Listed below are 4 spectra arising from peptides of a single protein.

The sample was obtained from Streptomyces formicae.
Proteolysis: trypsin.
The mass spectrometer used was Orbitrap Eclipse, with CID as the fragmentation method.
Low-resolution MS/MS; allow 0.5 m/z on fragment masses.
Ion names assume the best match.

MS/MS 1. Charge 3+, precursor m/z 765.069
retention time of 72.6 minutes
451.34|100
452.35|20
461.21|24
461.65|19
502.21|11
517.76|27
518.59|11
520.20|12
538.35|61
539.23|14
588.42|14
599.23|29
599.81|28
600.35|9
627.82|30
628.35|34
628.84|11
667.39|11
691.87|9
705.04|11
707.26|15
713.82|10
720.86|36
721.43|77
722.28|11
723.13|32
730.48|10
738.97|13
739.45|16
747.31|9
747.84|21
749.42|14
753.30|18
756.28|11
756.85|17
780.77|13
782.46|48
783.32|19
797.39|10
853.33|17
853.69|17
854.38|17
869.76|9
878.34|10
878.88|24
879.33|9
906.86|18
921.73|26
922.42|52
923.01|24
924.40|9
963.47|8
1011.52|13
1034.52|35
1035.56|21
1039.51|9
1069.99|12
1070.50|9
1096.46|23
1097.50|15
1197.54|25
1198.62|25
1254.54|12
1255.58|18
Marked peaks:
y1+: 451.34
y2+: 538.35
b15++: 922.42
y4+: 782.46
b11++: 720.86
b8+: 1034.52
b10++: 627.82
b9++: 599.23
b8++: 517.76
b9+: 1197.54
y7+: 1096.46
b8+ isotope: 1035.56
y1+ isotope: 452.35
y4+ isotope: 783.32
y5+: 853.33
y7+ isotope: 1097.50
y2+ isotope: 539.23
b10+: 1254.54
y3+: 667.39
b14++: 878.34
y6+: 1039.51
ID: [TMTpro]-TAASSQALYGWADESK[TMTpro]
Confidence in the match: near certain, 99%
Runners-up: -

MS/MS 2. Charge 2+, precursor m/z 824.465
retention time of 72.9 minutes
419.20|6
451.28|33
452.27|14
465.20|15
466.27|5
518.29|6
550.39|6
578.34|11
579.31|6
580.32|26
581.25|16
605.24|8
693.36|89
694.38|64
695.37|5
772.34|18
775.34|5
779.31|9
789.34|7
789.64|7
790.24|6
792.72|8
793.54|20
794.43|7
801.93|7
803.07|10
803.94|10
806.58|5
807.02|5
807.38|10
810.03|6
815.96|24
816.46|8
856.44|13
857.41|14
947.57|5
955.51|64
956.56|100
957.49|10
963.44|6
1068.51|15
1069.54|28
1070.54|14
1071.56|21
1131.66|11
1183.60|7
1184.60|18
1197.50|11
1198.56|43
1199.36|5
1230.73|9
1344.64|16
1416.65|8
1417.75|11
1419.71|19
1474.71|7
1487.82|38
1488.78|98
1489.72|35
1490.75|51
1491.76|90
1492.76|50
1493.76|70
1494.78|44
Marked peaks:
y3+ or b3+: 693.36
y5+: 955.51
y1+: 451.28
y2+: 580.32
b1+: 465.20
b6+: 1068.51
y6+: 1070.54
b4+: 856.44
b2+: 578.34
b7+: 1197.50
y7+: 1183.60
a2+: 550.39
b1+ isotope: 466.27
ID: [TMTpro]-C[Carbamidomethyl]IDYVIEK[TMTpro]
Confidence in the match: near certain, 99%
Runners-up: -

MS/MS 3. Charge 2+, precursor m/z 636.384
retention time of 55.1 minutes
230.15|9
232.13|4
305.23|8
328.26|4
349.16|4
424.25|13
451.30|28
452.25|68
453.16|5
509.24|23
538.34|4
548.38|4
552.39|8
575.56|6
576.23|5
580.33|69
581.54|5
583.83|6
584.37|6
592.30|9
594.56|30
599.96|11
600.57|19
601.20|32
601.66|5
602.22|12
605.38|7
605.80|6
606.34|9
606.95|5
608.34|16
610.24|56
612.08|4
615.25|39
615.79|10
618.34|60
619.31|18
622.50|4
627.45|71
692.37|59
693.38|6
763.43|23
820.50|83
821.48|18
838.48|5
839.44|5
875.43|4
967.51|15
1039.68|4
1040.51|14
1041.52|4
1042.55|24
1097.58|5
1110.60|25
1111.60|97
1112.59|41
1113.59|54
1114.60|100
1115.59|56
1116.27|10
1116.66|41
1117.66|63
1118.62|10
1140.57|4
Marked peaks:
y6+: 820.50
p-H2O++: 627.45
b3+: 580.33
b1+: 452.25
y3-NH3+: 618.34
y4+: 692.37
y1+: 451.30
y5+: 763.43
b2+: 509.24
a1+: 424.25
a3+: 552.39
y4+ isotope: 693.38
b1+ isotope: 453.16
y2+: 538.34
ID: [TMTpro]-FGAGPSK[TMTpro]
Confidence in the match: near certain, 99%
Runners-up: -

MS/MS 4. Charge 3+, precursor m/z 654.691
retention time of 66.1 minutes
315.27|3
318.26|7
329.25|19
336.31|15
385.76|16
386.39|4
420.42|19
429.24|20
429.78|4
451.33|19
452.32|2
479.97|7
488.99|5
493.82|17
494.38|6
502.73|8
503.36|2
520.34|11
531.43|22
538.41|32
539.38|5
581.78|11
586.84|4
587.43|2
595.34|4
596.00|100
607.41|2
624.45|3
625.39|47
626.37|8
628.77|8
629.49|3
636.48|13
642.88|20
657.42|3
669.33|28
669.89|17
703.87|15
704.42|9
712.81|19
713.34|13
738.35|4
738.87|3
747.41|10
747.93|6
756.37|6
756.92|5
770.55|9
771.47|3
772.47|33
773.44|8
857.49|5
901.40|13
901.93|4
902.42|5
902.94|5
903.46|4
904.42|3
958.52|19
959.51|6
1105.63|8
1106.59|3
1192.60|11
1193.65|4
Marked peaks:
b8++: 596.00
y3+: 625.39
y4+: 772.47
y2+: 538.41
b9++: 669.33
b7++: 531.43
b5++: 429.24
y1+: 451.33
b3++: 329.25
y6+: 958.52
b10++ or y10-H2O++: 712.81
b6-H2O++: 493.82
b4++: 385.76
b10-H2O++: 703.87
y5+: 901.40
b2+: 520.34
y8+: 1192.60
b11-H2O++: 747.41
b4+: 770.55
y4+ isotope: 773.44
b6++: 502.73
y3+ isotope: 626.37
y7+: 1105.63
y6++: 479.97
y6+ isotope: 959.51
b11++: 756.37
b5+: 857.49
y2+ isotope: 539.38
y8+ isotope: 1193.65
b8-H2O++: 586.84
b4+ isotope: 771.47
y7+ isotope: 1106.59
b3+: 657.42
y1+ isotope: 452.32
y3-H2O+: 607.41
ID: [TMTpro]-SQHLSFGEFSSK[TMTpro]
Confidence in the match: near certain, 99%
Runners-up: -

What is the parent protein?
Phosphoserine aminotransferase (serC, A0A291QAX7).

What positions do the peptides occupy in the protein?
FGAGPSK (17-23), SQHLSFGEFSSK (95-106), TAASSQALYGWADESK (277-292), CIDYVIEK (364-371).

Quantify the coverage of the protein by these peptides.
43 of 372 residues; coverage 12%.